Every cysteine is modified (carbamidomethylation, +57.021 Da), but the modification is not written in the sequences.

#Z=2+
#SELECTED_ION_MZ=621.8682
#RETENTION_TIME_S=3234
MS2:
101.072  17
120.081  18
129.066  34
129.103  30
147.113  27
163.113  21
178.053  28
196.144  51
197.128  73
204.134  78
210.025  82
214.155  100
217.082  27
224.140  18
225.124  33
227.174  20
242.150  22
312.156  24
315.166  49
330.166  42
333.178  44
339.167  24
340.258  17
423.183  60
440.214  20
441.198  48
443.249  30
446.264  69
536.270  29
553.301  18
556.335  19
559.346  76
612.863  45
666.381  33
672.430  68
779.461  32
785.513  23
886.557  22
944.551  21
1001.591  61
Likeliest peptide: QIDTLIILEGK (0.99)
Calculated monoisotopic mass: 1241.7231 Da; Share of listed intensity explained: 72%; Bond coverage: 9 of 10; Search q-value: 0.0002; Neutral mass: 1241.722 Da
Ion assignments: {"147.113": "y1", "204.134": "y2", "333.178": "y3", "446.264": "y4", "559.346": "y5", "672.430": "y6", "785.513": "y7", "886.557": "y8", "1001.591": "y9", "242.150": "b2", "129.103": "y1-H2O", "315.166": "y3-H2O", "224.140": "b2-H2O", "225.124": "b2-NH3", "339.167": "b3-H2O", "440.214": "b4-H2O", "441.198": "b4-NH3", "553.301": "b5-H2O", "666.381": "b6-H2O", "779.461": "b7-H2O", "101.072": "a1", "214.155": "a2", "612.863": "precursor-H2O^2", "217.082": "internal-DT", "227.174": "internal-LI", "312.156": "internal-IDT-H2O", "330.166": "internal-IDT", "340.258": "internal-LII", "443.249": "internal-IDTL"}

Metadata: Digestion enzyme: trypsin. Acquired on Q Exactive with HCD.